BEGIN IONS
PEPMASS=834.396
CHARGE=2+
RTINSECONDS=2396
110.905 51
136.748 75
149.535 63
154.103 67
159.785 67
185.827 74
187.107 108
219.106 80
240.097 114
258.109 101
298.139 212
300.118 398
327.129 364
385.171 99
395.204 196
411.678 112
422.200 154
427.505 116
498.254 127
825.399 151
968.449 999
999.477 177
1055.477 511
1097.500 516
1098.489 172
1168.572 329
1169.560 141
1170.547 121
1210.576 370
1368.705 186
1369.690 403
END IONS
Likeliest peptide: [+42.0106]-EQSILSPSPYEGYR, 90%
PTMs: acetylation on the N-terminus | Share of listed intensity explained: 42% | Stretches of unproven order: E1-Q2, S3-I4, P7-E11, G12-R14
Fragment ions: 395.204: y_3; 968.449: y_8; 1055.477: y_9; 1168.572: y_10; 1368.705: y_12; 300.118: b_2; 825.399: precursor-H2O^2

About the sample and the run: Sample from Homo sapiens. The proteins underwent trypsin digestion. Fragmentation mode: HCD.